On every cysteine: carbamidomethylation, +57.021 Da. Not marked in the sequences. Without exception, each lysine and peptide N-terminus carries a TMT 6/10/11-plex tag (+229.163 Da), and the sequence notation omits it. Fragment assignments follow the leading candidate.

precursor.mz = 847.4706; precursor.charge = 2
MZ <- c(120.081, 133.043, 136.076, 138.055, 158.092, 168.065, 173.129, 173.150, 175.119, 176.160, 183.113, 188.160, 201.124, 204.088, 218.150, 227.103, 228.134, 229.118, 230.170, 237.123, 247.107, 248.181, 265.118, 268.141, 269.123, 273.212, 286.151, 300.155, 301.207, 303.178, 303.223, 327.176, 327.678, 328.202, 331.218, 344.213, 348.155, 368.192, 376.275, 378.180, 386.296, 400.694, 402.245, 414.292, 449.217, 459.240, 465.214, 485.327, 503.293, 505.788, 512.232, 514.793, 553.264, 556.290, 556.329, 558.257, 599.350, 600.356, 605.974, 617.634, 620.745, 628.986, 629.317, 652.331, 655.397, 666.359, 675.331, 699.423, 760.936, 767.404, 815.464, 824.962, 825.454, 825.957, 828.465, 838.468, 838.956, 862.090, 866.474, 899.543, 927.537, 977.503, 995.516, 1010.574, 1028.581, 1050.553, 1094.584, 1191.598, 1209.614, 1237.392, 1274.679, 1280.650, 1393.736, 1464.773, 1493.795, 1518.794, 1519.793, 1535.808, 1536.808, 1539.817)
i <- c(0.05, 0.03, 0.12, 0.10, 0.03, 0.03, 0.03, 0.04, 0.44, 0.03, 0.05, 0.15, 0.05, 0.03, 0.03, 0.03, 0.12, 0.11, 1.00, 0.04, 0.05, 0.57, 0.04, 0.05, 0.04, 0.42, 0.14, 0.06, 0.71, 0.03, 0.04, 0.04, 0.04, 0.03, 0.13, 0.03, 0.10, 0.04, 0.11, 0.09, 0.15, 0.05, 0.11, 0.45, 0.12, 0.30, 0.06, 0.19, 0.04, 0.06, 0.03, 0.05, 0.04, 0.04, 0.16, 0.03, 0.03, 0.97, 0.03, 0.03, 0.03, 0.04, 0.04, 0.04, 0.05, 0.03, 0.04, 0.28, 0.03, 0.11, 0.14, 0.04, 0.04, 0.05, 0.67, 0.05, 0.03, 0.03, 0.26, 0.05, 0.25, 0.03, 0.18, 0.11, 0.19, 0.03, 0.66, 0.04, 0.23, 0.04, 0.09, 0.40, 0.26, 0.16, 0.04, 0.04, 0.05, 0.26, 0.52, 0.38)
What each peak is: y1 +R 175.119, y2 +Q 303.178, y3 +V 402.245, y4 +T 503.293, y5 +Y 666.359, y6 +T 767.404, y7 +V 866.474, y8 +E 995.516, y9 +V 1094.584, y10 +D 1209.614, y11 +A 1280.650, y12 +L 1393.736, b1 +A 301.207, b2 +L 414.292, b3 +A 485.327, b4 +D 600.356, b5 +V 699.423, b6 +E 828.465, b7 +V 927.537, b8 +T 1028.581, y1-17 158.092, y2-17 286.151, y8-18 977.503, y10-18 1191.598, b8-18 1010.574, b10-18 1274.679, a1 273.212, a2 386.296, a7 899.543, precursor-18^2+ 838.468, precursor-17^2+ 838.956, internal VT-28 173.129, internal VT-18 183.113, internal VT 201.124, internal VQ 228.134, internal VE 229.118, internal TY-28 237.123, internal TY-18 247.107, internal TY 265.118, internal LAD 300.155, immonium Y 136.076, whole tag 230.170
Peptide candidates: {"ALADVEVTYTVQR": 0.99}
Chemical formula: C72[13C]4H125N18[15N]O24
Precursor mass error: +1.0 ppm
Share of listed intensity explained: 65%
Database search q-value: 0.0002
From protein: Thimet oligopeptidase (THOP1, P52888)
Protein positions: 67-79
Observed mass: 1692.927 Da
Residues whose order the peaks leave open: none

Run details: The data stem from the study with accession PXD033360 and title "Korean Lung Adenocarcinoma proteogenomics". Organism of origin: Homo sapiens. The sample: material: lung tissue; clinical group: never-smoker lung adenocarcinoma without EGFR or ALK alteration; extract: tryptic peptides, high-pH reversed-phase fraction, global proteome; fraction: 10. Enzyme used for proteolysis: trypsin. The mass spectrometer used was Q Exactive, with HCD as the fragmentation method.